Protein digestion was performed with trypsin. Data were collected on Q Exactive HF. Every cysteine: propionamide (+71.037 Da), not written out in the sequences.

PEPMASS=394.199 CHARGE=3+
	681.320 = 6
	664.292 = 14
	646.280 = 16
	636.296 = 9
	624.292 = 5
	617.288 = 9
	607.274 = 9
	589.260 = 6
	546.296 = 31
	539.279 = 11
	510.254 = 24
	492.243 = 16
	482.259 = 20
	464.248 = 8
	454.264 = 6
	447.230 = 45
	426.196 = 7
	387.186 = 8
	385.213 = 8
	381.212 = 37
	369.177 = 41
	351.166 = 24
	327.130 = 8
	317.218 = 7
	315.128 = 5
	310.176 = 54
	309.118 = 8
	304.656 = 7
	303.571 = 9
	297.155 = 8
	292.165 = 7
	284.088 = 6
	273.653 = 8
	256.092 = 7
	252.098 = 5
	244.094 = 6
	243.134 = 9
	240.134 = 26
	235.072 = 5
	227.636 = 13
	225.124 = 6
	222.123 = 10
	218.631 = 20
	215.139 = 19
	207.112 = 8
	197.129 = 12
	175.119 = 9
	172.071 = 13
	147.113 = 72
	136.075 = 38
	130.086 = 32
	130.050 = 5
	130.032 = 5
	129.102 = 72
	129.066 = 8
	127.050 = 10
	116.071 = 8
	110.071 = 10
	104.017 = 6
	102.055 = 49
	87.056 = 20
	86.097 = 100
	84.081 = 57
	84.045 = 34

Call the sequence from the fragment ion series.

The precursor has m/z 394.199 and charge 3+, which gives a neutral mass of 1179.575 Da.

From the C-terminus, the y series, with water plus one proton (19.018) as its origin:
y1 147.113: +128.095 = K
y2 310.176: +163.063 = Y
y3 381.212: +71.036 = A
y4 510.254: +129.042 = E
y5 624.292: +114.038 = N
y6 681.320: +57.028 = G
Whole peptide (MH+) minus the last y ion: 499.26 = a gap (residues unknown)

So far the sequence reads [gap 499.26]GNEAYK, with masses in place of the unread parts.

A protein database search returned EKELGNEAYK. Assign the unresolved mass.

EKEL weighs 499.264, for the gap of 499.26.
Whole peptide: calculated 1179.577 Da, measured 1179.575.

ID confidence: 99%
What each peak is: Imm-E-H2O (84.045) | Imm-K-NH3 (84.081) | Imm-L/I (86.097) | Imm-N (87.056) | a1 (102.055) | y1-H2O (129.102) | y1-NH3 (130.086) | Imm-Y (136.075) | y1 (147.113) | int. GN (172.071) | int. EL-CO (215.139) | int. EL-H2O (225.124) | b2-H2O (240.134) | int. EL (243.134) | int. NE (244.094) | y2-H2O (292.165) | y2 (310.176) | int. NEA (315.128) | b3-H2O (369.177) | y3 (381.212) | b3 (387.186) | b4-H2O (482.259) | y4-H2O (492.243) | y4 (510.254) | b5-H2O (539.279) | y5-NH3 (607.274) | y5 (624.292) | y6-NH3 (664.292) | y6 (681.320)